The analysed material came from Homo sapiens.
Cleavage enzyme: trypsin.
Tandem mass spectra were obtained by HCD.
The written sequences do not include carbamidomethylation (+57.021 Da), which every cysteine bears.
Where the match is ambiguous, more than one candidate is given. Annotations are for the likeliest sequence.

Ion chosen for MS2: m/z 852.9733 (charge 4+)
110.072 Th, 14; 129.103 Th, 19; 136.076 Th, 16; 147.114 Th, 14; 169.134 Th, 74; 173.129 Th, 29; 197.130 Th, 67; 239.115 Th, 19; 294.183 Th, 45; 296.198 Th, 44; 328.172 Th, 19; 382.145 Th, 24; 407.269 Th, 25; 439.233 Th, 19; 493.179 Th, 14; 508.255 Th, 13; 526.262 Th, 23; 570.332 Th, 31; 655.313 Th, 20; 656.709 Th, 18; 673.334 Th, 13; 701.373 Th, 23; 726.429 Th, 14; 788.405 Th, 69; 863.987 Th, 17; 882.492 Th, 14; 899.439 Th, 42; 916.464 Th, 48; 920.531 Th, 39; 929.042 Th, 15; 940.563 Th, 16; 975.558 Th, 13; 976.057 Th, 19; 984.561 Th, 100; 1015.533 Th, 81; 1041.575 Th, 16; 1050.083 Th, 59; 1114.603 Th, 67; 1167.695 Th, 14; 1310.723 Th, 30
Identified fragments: 110.07 -> imm(H), 129.10 -> y1-H2O, 136.08 -> imm(Y), 147.11 -> y1, 169.13 -> int(PV-CO), 173.13 -> a2, 197.13 -> int(PV), 239.12 -> int(TH), 294.18 -> y2, 296.20 -> int(PVV), 328.17 -> int(MPV), 382.15 -> int(SMY), 407.27 -> y3, 439.23 -> b4, 508.26 -> b5-H2O, 526.26 -> b5, 570.33 -> y4, 656.71 -> b18+++, 673.33 -> b6, 701.37 -> y5, 788.41 -> y6, 863.99 -> b16++, 882.49 -> b8-H2O, 899.44 -> y7-NH3, 916.46 -> y7, 920.53 -> b17++, 975.56 -> b18-H2O++, 976.06 -> b18-H2O++ iso1, 984.56 -> b18++, 1015.53 -> y8, 1041.58 -> b19-NH3++, 1050.08 -> b19++, 1114.60 -> y9, 1310.72 -> y11
Best candidate: SITHSFKVQTLARSLGLQMPVVVQSMYIFK (confident, 99%)
PTMs: none
Calculated monoisotopic mass: 3407.8462 Da
Precursor mass error: +5.3 ppm
Bond coverage: 16 of 29
Species: Homo sapiens
Observed mass: 3407.864 Da
Order not shown by the fragments: S1-H4, K7-G16, P20-V21